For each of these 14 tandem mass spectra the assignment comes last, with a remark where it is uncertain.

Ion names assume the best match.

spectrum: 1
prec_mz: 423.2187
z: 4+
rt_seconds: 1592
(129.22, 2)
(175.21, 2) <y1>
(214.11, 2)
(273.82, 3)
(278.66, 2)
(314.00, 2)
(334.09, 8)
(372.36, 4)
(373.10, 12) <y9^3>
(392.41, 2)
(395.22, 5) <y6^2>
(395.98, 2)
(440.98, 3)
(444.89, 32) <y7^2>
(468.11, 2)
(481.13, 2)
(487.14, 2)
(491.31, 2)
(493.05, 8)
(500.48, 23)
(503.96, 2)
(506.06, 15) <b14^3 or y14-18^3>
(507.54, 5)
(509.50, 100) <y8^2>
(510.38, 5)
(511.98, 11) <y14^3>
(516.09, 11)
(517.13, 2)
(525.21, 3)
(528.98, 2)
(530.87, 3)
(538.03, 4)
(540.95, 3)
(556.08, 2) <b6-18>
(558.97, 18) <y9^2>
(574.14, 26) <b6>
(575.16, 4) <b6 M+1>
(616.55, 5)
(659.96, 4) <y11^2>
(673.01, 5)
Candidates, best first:
1. [Carbamidomethyl]-VGGTSDVEVNEKKDR	0.70

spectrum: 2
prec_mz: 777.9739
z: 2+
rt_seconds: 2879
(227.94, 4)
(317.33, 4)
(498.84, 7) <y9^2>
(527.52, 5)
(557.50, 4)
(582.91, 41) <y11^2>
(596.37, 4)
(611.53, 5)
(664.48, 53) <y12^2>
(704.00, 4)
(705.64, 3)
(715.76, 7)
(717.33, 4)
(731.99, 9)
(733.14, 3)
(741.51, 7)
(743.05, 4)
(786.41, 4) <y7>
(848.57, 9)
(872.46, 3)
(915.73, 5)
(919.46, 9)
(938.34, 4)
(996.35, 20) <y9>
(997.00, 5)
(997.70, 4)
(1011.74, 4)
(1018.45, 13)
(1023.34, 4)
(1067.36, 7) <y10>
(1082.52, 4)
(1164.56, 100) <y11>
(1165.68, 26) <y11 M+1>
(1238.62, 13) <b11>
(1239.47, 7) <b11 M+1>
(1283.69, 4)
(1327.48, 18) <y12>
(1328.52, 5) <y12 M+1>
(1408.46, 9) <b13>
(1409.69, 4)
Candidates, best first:
1. [Carbamidomethyl]-GLYPAPLKIIDAVK	0.70

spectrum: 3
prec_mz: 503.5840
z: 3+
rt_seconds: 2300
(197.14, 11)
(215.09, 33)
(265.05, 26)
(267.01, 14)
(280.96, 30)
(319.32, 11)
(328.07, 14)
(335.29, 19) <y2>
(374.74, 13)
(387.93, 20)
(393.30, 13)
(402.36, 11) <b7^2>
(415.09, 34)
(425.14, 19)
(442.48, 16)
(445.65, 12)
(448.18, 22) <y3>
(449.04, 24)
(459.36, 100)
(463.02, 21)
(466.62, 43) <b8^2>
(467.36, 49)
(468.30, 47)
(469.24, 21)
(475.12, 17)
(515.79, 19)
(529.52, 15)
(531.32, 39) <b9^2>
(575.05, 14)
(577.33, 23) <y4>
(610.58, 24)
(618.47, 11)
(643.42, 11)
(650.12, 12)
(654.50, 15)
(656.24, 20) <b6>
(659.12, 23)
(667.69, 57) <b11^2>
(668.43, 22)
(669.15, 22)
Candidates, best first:
1. [Carbamidomethyl]-RGLQGSFEELC[Carbamidomethyl]R	0.70

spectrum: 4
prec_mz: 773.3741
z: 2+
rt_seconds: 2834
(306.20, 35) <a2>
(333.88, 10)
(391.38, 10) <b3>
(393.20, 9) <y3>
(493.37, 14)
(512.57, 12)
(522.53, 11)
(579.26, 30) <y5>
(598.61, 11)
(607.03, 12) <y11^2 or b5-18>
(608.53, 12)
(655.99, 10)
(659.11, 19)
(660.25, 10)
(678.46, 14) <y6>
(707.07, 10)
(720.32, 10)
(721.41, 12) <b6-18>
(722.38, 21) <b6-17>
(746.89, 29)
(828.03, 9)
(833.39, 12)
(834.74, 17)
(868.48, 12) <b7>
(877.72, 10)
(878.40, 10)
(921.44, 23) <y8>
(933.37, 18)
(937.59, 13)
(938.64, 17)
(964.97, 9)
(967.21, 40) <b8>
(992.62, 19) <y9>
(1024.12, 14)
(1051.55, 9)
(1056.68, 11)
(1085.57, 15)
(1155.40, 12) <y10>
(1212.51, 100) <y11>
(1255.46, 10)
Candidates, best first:
1. [Carbamidomethyl]-YLGYANEVGEAFR	0.70

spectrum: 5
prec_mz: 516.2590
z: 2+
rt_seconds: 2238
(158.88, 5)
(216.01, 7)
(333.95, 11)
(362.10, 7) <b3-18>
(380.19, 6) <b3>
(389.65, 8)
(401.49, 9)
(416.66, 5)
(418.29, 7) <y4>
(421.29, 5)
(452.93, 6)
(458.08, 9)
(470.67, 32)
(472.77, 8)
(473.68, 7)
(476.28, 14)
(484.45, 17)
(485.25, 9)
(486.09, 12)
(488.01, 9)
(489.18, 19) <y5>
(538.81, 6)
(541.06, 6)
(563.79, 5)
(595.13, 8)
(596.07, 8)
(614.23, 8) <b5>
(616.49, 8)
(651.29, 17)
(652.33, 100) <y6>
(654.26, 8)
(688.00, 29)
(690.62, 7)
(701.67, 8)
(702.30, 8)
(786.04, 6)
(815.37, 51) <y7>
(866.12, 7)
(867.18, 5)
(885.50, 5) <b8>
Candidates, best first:
1. N[Deamidated]TYYASIAK	0.98
Theoretical neutral mass: 1030.4971 Da
Mass error: +6.1 ppm
Intensity explained: 40%
Bonds covered: 5 of 8
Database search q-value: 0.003

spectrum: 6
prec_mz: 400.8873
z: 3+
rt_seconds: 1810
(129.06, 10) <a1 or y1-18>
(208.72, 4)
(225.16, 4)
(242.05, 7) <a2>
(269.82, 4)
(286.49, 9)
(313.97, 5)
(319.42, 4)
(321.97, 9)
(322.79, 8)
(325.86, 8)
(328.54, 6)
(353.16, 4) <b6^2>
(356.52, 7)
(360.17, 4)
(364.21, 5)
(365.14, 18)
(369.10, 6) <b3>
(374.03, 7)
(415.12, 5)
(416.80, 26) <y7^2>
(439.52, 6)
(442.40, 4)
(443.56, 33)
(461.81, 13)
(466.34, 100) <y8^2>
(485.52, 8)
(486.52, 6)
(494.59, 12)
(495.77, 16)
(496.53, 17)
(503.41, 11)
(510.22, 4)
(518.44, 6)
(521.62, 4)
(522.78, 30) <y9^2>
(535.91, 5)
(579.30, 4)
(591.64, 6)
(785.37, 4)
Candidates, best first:
1. [Carbamidomethyl]-VLVAQHDAYK	0.35

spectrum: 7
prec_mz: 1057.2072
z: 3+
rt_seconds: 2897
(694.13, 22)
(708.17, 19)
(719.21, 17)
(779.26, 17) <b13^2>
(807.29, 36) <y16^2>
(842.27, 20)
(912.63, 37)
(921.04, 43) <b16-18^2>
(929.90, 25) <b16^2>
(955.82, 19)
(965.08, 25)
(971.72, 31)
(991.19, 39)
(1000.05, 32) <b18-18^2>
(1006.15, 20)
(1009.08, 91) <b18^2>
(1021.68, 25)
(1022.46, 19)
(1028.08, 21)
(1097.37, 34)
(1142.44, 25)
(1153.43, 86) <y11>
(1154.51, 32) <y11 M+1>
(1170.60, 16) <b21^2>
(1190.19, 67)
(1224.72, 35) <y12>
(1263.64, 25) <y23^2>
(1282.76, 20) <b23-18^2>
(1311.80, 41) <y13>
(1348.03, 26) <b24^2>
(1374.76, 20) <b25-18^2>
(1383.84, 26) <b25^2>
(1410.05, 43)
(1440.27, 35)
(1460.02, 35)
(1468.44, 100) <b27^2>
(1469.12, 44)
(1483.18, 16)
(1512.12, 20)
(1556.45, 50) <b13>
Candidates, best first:
1. EVESVTPEH[Carbamidomethyl]C[Carbamidomethyl]IFASNTSALPINQIAAVSK	0.20
2. [Carbamidomethyl]-EVESVTPEHC[Carbamidomethyl]IFASNTSALPINQIAAVSK	0.10
3. EVESVTPE[Carbamidomethyl]HC[Carbamidomethyl]IFASNTSALPINQIAAVSK	0.05
Too few site-determining ions to place the modification firmly.

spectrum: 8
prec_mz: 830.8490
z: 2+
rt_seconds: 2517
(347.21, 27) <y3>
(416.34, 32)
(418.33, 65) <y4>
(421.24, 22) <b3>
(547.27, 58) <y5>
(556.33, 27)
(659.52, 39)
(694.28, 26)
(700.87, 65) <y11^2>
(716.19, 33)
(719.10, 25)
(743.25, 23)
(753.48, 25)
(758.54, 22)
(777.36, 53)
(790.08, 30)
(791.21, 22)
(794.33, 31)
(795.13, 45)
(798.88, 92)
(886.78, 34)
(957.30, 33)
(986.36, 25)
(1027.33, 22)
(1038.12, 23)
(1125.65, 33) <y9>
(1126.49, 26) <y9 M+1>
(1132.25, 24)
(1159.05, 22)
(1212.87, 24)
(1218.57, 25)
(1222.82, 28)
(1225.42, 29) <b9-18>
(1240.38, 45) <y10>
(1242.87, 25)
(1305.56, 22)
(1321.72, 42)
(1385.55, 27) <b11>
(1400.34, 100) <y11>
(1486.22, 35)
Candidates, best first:
1. M[Oxidation]LC[Carbamidomethyl]DSW[Dioxidation]C[Carbamidomethyl]IEAATR	0.80

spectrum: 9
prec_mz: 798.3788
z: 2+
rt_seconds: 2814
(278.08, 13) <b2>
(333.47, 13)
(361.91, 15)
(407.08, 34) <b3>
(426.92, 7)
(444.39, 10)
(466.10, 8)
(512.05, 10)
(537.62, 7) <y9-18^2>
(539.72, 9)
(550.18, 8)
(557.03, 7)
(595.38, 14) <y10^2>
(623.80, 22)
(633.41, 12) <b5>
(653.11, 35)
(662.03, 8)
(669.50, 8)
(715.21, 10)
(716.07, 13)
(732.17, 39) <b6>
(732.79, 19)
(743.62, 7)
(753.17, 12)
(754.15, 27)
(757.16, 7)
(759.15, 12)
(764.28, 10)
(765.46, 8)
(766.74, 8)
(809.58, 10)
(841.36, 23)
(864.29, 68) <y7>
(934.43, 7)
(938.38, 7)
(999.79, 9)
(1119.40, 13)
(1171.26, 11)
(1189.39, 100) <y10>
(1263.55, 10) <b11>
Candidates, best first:
1. [Carbamidomethyl]-YGEPEVPESAFWK	0.40

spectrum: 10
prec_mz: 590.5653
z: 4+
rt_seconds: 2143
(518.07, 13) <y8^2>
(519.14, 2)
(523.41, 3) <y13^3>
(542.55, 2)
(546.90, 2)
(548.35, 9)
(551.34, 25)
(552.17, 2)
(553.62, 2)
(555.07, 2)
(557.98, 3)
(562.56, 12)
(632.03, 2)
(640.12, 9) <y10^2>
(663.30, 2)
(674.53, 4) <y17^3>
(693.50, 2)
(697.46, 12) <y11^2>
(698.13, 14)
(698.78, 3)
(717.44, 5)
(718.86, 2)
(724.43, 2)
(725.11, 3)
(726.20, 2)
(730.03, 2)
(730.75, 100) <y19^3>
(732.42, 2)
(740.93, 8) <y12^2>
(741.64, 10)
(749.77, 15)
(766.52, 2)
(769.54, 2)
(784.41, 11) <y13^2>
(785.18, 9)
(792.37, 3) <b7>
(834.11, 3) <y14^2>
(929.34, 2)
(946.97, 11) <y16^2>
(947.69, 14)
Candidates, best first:
1. [Carbamidomethyl]-LPAKPEVSSDEDVQYRVITR	0.35

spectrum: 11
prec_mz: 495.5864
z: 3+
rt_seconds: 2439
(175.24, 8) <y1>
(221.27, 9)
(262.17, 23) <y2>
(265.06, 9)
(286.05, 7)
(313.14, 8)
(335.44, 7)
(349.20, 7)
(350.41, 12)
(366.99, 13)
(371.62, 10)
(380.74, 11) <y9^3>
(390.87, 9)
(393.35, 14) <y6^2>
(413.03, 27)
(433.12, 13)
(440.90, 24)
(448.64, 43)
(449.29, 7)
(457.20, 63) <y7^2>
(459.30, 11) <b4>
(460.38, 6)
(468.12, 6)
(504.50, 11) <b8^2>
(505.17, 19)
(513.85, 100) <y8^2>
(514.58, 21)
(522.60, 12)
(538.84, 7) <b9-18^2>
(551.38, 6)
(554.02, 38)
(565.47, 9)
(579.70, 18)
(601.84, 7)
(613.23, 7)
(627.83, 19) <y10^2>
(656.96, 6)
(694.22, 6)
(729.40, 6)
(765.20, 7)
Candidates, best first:
1. ETDLLQH[Carbamidomethyl]LSESR	0.65
2. ETDLLQHLSE[Carbamidomethyl]SR	0.10
Too few site-determining ions to place the modification firmly.

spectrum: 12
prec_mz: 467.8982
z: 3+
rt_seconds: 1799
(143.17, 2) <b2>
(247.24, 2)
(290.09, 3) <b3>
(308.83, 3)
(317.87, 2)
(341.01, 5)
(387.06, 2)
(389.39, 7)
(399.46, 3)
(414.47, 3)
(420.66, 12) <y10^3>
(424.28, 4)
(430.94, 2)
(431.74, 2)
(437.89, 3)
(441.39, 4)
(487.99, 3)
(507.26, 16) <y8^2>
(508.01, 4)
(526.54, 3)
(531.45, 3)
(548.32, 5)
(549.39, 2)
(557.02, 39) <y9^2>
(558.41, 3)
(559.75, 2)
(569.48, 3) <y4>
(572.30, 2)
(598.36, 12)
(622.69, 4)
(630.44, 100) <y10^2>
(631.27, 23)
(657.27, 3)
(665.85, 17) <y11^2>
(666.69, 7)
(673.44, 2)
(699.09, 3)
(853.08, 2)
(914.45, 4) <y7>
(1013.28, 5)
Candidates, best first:
1. AAM[Oxidation]VVSEEDH[Carbamidomethyl]LK	0.50
2. AAM[Oxidation]VVSEED[Carbamidomethyl]HLK	0.15
Too few site-determining ions to place the modification firmly.

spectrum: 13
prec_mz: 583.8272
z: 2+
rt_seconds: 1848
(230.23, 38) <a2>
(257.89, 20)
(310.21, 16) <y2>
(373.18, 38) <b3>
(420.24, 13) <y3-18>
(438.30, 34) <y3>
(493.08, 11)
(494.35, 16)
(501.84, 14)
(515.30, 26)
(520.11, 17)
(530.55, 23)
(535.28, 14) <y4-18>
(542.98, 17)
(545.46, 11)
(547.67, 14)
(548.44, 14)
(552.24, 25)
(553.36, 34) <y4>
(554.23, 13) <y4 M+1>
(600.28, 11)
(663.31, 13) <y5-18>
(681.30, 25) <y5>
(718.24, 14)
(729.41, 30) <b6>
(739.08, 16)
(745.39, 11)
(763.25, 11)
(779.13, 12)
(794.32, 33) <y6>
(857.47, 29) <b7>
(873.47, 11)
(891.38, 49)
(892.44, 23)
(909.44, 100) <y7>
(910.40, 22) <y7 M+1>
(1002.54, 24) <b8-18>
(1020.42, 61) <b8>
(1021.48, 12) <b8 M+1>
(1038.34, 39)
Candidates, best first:
1. [Carbamidomethyl]-SIDLKDKYK	0.70

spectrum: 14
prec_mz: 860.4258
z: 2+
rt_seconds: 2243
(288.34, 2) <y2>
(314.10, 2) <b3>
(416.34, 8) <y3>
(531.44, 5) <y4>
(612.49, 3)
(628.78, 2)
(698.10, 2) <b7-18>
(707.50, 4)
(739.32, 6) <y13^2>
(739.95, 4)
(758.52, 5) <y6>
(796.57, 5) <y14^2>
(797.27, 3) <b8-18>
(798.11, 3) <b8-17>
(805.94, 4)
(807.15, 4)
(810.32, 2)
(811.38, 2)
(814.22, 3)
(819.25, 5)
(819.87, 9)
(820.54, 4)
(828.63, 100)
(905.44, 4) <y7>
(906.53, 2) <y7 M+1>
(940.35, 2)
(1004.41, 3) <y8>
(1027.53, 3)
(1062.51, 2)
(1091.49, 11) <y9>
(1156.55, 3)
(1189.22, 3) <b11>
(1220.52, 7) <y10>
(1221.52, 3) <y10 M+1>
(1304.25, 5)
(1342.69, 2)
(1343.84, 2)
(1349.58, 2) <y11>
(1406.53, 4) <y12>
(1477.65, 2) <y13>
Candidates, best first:
1. [Carbamidomethyl]-ANAGEESVM[Oxidation]NLDKLR	0.85
Theoretical neutral mass: 1718.8257 Da
Mass error: +6.6 ppm
Intensity explained: 34%
Bonds covered: 12 of 14
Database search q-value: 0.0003

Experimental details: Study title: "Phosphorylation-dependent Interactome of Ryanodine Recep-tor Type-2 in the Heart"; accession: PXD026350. The material is from Mus musculus. The study maps proteins that bind the cardiac ryanodine receptor RyR2 in mouse ventricles and asks how phosphorylation at serine 2814 changes these interactions. Wild-type ventricular lysates were pulled down with anti-RyR2 antibody, IgG isotype control or beads only. Parallel anti-RyR2 pull-downs were done from wild-type, S2814A (non-phosphorylatable) and S2814D (phosphomimetic) knock-in mice. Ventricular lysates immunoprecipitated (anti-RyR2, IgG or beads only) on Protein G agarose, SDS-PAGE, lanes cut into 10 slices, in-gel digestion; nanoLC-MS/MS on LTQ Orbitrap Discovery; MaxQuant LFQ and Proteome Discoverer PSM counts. Sample details: material: heart ventricle lysate. Protease used: trypsin. Instrument and fragmentation method: LTQ Orbitrap Discovery, CID. Low-resolution MS/MS; allow 0.5 m/z on fragment masses.